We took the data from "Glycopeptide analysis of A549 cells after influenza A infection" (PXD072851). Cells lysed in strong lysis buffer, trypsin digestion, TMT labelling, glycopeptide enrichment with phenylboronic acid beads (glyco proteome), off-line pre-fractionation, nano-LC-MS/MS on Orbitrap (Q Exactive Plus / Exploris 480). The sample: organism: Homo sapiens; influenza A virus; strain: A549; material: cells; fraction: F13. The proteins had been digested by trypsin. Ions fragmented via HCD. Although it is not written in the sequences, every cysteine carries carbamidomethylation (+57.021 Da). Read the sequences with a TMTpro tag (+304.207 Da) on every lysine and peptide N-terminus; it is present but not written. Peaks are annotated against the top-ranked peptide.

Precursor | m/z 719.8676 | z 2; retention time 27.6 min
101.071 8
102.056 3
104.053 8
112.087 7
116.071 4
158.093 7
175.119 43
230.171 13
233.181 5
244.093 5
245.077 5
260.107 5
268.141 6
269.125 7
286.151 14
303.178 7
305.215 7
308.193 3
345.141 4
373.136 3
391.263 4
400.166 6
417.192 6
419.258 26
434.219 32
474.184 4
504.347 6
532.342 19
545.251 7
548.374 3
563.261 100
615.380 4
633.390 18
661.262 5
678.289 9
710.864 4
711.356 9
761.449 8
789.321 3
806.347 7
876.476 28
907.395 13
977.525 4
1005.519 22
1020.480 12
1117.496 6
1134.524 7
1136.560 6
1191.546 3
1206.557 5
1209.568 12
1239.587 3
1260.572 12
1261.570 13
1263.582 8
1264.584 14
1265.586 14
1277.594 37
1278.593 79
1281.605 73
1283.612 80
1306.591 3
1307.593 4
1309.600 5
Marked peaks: 175.119 y1, 303.178 y2, 434.219 y3, 563.261 y4, 678.289 y5, 806.347 y6, 907.395 y7, 1020.480 y8, 419.258 b1, 532.342 b2, 633.390 b3, 761.449 b4, 876.476 b5, 1005.519 b6, 1136.560 b7, 158.093 y1-NH3, 286.151 y2-NH3, 417.192 y3-NH3, 545.251 y4-H2O, 661.262 y5-NH3, 789.321 y6-NH3, 615.380 b3-H2O, 391.263 a1, 504.347 a2, 977.525 a6, 710.864 prec-H2O^2, 711.356 prec-NH3^2, 244.093 int(QD), 245.077 int(DE), 260.107 int(MQ), 345.141 int(TQD), 373.136 int(QDE), 474.184 int(TQDE), 101.071 imm. Q, 102.056 imm. E, 104.053 imm. M, 112.087 imm. R-NH3, 305.215 intact tag
Best match: NLTQDEMQR, 0.99
Modified residues: only the fixed ones | Precursor error: -0.0 ppm | Explained intensity: 53% | Backbone bonds with an ion: 8 of 8 | Protein: Eukaryotic translation initiation factor 3 subunit A (EIF3A, Q14152) | Residues: 309-317 | Species: Homo sapiens | Neutral mass: 1437.721 Da | Order not shown by the fragments: none